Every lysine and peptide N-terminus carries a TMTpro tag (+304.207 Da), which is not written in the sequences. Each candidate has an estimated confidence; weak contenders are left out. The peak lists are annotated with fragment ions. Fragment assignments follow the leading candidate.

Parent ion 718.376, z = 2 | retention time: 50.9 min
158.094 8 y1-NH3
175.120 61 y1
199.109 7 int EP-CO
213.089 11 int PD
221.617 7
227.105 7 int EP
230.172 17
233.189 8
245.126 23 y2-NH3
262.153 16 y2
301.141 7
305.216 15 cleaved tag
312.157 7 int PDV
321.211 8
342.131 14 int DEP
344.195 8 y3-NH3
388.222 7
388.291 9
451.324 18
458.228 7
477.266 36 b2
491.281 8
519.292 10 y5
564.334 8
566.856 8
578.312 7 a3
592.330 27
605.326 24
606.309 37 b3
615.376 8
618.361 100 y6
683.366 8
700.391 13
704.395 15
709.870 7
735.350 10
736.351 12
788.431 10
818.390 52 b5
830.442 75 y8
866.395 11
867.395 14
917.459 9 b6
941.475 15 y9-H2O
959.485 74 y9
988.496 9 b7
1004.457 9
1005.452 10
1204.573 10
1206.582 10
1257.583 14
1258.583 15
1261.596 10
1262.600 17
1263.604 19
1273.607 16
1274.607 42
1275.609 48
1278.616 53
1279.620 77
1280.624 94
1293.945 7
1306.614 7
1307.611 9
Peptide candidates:
#1 GDEPDVASVSR: 0.99
Modified residues: only the fixed ones
Calculated mass: 1434.7275 Da
Backbone bonds with an ion: 7 of 10
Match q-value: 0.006

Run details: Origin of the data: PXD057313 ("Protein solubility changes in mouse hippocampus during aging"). The specimen is from Mus musculus. The study examines how protein solubility changes in the mouse hippocampus during aging, profiling soluble and insoluble protein fractions. Samples from different ages and fractions were labelled with 18-plex TMT, pooled, and fractionated by basic pH reverse phase chromatography, so each run holds all conditions. Sample details: run type: fraction series; material: hippocampus; fraction: 13. Cleaved with trypsin. Spectra were acquired by HCD fragmentation; the instrument was Orbitrap Exploris 480.